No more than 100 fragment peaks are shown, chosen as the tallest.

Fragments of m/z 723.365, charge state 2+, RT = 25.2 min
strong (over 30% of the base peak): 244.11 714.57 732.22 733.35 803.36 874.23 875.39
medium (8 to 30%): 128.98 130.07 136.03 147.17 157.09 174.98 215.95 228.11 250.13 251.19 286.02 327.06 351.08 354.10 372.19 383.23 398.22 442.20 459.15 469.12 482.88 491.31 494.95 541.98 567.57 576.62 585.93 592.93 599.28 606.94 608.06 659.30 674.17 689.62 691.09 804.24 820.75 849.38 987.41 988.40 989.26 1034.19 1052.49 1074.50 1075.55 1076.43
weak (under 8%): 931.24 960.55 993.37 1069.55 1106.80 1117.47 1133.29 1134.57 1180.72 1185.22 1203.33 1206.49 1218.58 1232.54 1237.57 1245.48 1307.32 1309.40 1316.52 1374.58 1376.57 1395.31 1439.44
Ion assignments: 147.17 -> y1+ +K | 491.31 -> y5+ | 732.22 -> y8+ +PSG | 803.36 -> y9+ +A | 874.23 -> y10+ +A | 987.41 -> y11+ +I | 1074.50 -> y12+ +S | 244.11 -> b3+ +SGV | 372.19 -> b4+ +Q | 459.15 -> b5+ +S | 128.98 -> y1-H2O+ | 354.10 -> b4-H2O+ | 442.20 -> b5-NH3+ | 215.95 -> a3+ | 714.57 -> precursor-H2O++ | 733.35 -> y8+ 13C | 804.24 -> y9+ 13C | 875.39 -> y10+ 13C | 988.40 -> y11+ 13C | 1075.55 -> y12+ 13C
Assignment: SGVQSIAAPSGSAADK
Match confidence: 0.99
Molecular formula: C59H100N18O24
Bonds covered: 8 of 15
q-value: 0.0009
Observed mass: 1444.715 Da

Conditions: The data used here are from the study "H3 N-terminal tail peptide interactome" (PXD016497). The sample derives from Xenopus laevis. Conditions of this sample: material: egg extract; extract: biotinylated H3.3 N-terminal tail peptide pull-down, streptavidin beads. Protein cleavage by trypsin. The mass spectrometer used was Orbitrap Fusion, with HCD as the fragmentation method. Fragments were measured at unit resolution, so match them within 0.5 m/z.